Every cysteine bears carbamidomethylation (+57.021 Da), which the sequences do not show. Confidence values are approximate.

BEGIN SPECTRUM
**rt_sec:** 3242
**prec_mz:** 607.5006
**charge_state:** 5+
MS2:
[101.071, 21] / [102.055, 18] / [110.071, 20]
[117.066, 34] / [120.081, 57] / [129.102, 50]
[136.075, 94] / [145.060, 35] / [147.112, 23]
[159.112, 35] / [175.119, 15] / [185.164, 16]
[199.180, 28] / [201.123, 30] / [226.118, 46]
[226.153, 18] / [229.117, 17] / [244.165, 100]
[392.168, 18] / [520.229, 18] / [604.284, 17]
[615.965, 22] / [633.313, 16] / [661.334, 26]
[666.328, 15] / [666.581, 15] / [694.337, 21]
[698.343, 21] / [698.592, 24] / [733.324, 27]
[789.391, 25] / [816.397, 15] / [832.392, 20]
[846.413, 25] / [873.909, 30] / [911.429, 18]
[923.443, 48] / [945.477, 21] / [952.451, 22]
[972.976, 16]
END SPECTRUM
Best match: GSVEFRN[Deamidated]GQLVVDNHEISVYQCKEPK
Conf.: 80%
Alternatives: GSVEFRNGQ[Deamidated]LVVDNHEISVYQCKEPK (10%)
The doubt is over which residue is modified.
Source protein: Glyceraldehyde-3-phosphate dehydrogenase, testis-specific (GAPDHS, O14556); Organism: Homo sapiens
Marked peaks for the leading candidate: imm(Q) 101.071, imm(E) 102.055, imm(H) 110.071, a2 117.066, imm(F) 120.081, y1-H2O 129.102, imm(Y) 136.075, b2 145.060, y1 147.112, internal IS 201.123, b3-H2O 226.118, y2-H2O 226.153, internal VE 229.117, y2 244.165, y15(3+) 615.965, y5 661.334, y6 789.391, y13(2+) 816.397, y14(2+) 873.909, y15(2+) 923.443, y7 952.451, y16(2+) 972.976

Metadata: Biological source: Homo sapiens. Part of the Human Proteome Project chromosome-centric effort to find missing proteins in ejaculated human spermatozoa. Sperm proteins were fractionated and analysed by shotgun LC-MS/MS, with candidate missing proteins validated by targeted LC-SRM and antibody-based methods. Sample details: material: ejaculated spermatozoa. The proteins underwent trypsin digestion. Fragmentation mode: HCD.